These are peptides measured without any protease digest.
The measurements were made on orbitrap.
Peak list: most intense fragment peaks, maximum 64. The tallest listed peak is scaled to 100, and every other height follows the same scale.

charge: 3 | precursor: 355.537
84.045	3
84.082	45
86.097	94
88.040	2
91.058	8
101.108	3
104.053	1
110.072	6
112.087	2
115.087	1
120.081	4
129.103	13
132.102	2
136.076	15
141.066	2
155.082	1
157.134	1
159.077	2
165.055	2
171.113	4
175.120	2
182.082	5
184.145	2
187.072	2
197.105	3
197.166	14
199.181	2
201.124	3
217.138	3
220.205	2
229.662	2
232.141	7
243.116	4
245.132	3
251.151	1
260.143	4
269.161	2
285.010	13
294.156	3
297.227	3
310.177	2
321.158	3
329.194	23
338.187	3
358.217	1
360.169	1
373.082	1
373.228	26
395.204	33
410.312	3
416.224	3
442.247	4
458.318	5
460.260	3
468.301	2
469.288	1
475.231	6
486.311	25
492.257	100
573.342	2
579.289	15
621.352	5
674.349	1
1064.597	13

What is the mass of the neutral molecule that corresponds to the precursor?
1063.589 Da, calculated as (m/z − 1.00728) × 3.

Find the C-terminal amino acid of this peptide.
Tyrosine (Y)

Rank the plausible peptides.
KMIISPGRY, confident

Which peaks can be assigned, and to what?
182.082,y1
395.204,y3
492.257,y4
579.289,y5
260.143,b2
373.228,b3
486.311,b4
573.342,b5
321.158,y2-NH3
475.231,y4-NH3
243.116,b2-NH3
468.301,b4-H2O
469.288,b4-NH3
101.108,a1
458.318,a4
1064.597,precursor
155.082,int PG
201.124,int IS
217.138,int MI-CO
245.132,int MI
358.217,int MII
84.082,imm(K-NH3)
86.097,imm(L/I)
104.053,imm(M)
112.087,imm(R-NH3)
136.076,imm(Y)